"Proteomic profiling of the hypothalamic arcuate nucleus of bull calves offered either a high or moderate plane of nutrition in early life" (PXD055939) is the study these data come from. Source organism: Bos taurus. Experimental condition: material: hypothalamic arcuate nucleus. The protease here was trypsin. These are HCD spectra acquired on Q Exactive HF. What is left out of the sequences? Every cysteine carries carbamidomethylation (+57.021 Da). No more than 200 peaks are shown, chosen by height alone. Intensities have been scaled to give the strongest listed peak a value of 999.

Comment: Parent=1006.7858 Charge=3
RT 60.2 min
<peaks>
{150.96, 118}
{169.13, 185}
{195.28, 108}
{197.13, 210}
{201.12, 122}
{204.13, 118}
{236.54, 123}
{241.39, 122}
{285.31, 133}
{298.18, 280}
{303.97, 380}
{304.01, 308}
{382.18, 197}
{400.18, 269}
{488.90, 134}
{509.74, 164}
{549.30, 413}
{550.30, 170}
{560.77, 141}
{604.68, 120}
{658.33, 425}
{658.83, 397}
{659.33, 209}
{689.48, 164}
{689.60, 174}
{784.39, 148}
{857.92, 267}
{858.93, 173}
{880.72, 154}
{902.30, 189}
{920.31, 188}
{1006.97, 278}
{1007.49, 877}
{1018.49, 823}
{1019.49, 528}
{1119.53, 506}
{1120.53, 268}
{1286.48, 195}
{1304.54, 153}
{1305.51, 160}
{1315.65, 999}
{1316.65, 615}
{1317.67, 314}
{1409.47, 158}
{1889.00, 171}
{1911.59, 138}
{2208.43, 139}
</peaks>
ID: EEGDASEDSPLSSPSSQPVTPDEQPTFGK, probability 90%
Modified residues: none
Chemical formula: C126H192N32O54
Precursor mass error: +3.1 ppm
Explained intensity: 60%
Source protein: Ermin (ERMN, Q3ZBR9)
Position in protein: 217-245
Species: Bos taurus
Precursor neutral mass: 3017.336 Da
Residues whose order the peaks leave open: E1-S9, P10-S13, P14-Q17, P18-V19, P21-Q24, P25-F27, G28-K29
Interpreted peaks:
y12: 1315.65
y9: 1018.49
y12+i: 1316.65
y9+i: 1019.49
y10: 1119.53
y12^2: 658.33
y5: 549.30
y12^2+i: 658.83
int(SPL): 298.18
int(PSSQ): 400.18
y10+i: 1120.53
y16^2: 857.92
int(PV): 197.13
y12^2+2i: 659.33
b13-H2O: 1286.48
b9-H2O: 902.30
b9: 920.31
int(PV-CO): 169.13
y5+i: 550.30
y9^2: 509.74
int(LS): 201.12
y2: 204.13